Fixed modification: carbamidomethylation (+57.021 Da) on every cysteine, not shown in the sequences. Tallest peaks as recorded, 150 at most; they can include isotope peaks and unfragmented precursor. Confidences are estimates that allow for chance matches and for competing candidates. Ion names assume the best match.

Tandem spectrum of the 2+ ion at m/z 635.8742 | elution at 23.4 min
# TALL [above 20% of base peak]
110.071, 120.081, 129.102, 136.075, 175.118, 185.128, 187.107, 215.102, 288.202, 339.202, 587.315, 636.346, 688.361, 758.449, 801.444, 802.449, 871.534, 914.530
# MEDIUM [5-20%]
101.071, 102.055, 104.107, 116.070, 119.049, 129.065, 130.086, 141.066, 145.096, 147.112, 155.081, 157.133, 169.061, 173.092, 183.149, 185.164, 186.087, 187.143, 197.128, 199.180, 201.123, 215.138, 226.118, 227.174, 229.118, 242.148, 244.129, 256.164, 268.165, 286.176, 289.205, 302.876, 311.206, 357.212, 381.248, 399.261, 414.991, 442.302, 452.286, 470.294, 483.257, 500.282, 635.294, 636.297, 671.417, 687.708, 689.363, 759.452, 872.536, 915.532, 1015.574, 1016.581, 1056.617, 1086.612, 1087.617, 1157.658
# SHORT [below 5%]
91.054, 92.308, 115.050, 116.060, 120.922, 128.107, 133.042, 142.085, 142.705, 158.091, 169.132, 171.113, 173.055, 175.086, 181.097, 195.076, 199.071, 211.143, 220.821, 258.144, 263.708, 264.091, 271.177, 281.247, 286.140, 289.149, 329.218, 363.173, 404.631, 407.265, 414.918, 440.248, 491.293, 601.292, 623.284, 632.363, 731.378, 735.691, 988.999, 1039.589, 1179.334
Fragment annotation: 175.12 (y1), 288.20 (y2), 500.28 (y4), 587.32 (y5), 688.36 (y6), 801.44 (y7), 914.53 (y8), 1015.57 (y9), 1086.61 (y10), 1157.66 (y11), 185.13 (b2), 256.16 (b3), 357.21 (b4), 470.29 (b5), 158.09 (y1-NH3), 271.18 (y2-NH3), 483.26 (y4-NH3), 339.20 (b4-H2O), 452.29 (b5-H2O), 157.13 (a2), 329.22 (a4), 442.30 (a5), 226.12 (int. AAT-H2O), 244.13 (int. AAT), 268.17 (int. ATI-H2O), 286.14 (int. TSP), 286.18 (int. ATI), 399.26 (int. ATIL), 289.21 (y2 isotope), 689.36 (y6 isotope), 802.45 (y7 isotope), 915.53 (y8 isotope), 1016.58 (y9 isotope), 1087.62 (y10 isotope)
Interpretation: IAATILTSPDLR (confidence 99%)
PTMs: none; Calculated monoisotopic mass: 1269.7293 Da; Precursor error: +3.6 ppm; Explained intensity: 43%; Backbone bonds with an ion: 10 of 11; Source protein: Aspartate aminotransferase, mitochondrial (Got2, P05202); Neutral mass: 1269.734 Da

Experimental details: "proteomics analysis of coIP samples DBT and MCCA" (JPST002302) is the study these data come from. Organism: Mus musculus. Recorded for this sample: treatment: anti-MCCA antibody pull-down. Digested with trypsin. Mass spectrometer: Q Exactive. Fragmentation method: HCD.